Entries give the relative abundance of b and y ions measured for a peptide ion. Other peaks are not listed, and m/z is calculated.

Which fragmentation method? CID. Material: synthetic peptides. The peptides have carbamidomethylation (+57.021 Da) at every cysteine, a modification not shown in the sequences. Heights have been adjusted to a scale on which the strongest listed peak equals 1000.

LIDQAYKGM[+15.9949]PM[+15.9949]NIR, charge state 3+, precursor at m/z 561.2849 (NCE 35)
```
227.175, 50 [b2]
323.671, 30 [y5 2+]
342.202, 20 [b3]
470.261, 10 [b4]
489.747, 30 [y8 2+]
518.760, 100 [b9 2+]
541.298, 30 [b5]
549.281, 30 [y4]
571.278, 90 [y9 2+]
606.797, 80 [y10 2+]
646.334, 60 [y5]
670.826, 90 [y11 2+]
728.340, 1000 [y12 2+]
784.882, 40 [y13 2+]
```

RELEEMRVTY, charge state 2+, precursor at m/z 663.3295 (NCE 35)
```
283.129, 161 [y2]
286.151, 97 [b2]
382.197, 97 [y3]
399.235, 129 [b3]
464.216, 226 [y7 2+]
472.735, 871 [b7 2+]
522.269, 161 [b8 2+]
528.278, 903 [b4]
538.298, 97 [y4]
572.793, 871 [b9 2+]
657.320, 903 [b5]
669.339, 1000 [y5]
788.361, 194 [b6]
798.381, 581 [y6]
927.424, 419 [y7]
1040.508, 323 [y8]
1169.551, 290 [y9]
```

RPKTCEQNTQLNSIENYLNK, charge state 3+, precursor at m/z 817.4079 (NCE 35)
```
254.161, 130 [b2]
261.156, 90 [y2]
326.177, 20 [y5 2+]
374.240, 100 [y3]
382.256, 30 [b3]
450.721, 40 [b7 2+]
483.304, 20 [b4]
490.756, 30 [y8 2+]
507.743, 60 [b8 2+]
537.303, 120 [y4]
547.777, 20 [y9 2+]
558.267, 90 [b9 2+]
604.320, 160 [y10 2+]
622.296, 450 [b10 2+]
643.334, 40 [b5]
651.346, 270 [y5]
668.349, 20 [y11 2+]
678.838, 540 [b11 2+]
718.873, 110 [y12 2+]
735.860, 570 [b12 2+]
772.377, 150 [b6]
775.894, 30 [y13 2+]
779.376, 280 [b13 2+]
780.389, 720 [y6]
835.918, 210 [b14 2+]
839.923, 20 [y14 2+]
893.473, 370 [y7]
900.436, 410 [b7]
957.460, 240 [b16 2+]
980.505, 610 [y8]
1014.479, 150 [b8]
1034.984, 10 [y17 2+]
1038.992, 330 [b17 2+]
1094.548, 1000 [y9]
1095.534, 990 [b18 2+]
1099.031, 100 [y18 2+]
1115.526, 60 [b9]
1147.558, 30 [y19 2+]
1152.556, 330 [b19 2+]
1207.632, 510 [y10]
1243.585, 70 [b10]
1335.690, 140 [y11]
1356.669, 40 [b11]
1436.738, 40 [y12]
1550.781, 20 [y13]
```